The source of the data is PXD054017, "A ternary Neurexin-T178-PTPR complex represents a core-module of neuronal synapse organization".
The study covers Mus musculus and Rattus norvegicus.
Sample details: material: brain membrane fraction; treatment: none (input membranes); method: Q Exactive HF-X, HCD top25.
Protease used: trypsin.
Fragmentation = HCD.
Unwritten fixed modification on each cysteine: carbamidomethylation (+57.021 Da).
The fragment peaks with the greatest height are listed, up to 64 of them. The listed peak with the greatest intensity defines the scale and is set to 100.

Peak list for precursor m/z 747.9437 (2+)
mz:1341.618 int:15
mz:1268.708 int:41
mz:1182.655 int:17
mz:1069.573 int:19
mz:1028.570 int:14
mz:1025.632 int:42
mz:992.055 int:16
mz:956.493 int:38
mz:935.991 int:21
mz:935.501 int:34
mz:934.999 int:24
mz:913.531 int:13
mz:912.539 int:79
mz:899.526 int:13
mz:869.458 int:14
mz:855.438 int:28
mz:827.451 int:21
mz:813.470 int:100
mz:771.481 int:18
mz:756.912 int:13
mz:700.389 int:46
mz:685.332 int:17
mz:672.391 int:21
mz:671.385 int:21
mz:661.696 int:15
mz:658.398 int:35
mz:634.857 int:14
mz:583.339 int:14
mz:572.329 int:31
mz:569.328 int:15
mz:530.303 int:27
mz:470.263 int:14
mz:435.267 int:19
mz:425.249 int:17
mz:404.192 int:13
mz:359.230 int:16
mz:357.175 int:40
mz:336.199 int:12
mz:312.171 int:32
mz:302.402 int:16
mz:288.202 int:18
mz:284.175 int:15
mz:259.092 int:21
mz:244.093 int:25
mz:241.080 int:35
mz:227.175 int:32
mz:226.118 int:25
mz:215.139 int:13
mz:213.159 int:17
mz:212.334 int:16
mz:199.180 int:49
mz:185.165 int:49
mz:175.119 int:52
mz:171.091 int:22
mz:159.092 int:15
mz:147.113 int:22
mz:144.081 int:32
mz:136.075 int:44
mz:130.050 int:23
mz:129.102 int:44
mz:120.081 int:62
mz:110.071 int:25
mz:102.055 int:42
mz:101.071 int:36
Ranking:
#1 LLDQLVLQHFLR (very strong, 99%)
Mods: none
Error: +0.7 ppm
Explained intensity: 42%
Bond coverage: 9 of 11
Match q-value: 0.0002
Measured neutral mass: 1493.873 Da
Order not shown by the fragments: D3-Q4
Ion assignments:
175.119	y1
288.202	y2
435.267	y3
572.329	y4
700.389	y5
813.470	y6
912.539	y7
1025.632	y8
1268.708	y10
634.857	y10^2+
227.175	b2
470.263	b4
583.339	b5
199.180	a2
357.175	int. LDQ
101.071	immonium Q
110.071	immonium H
120.081	immonium F
913.531	y7 iso1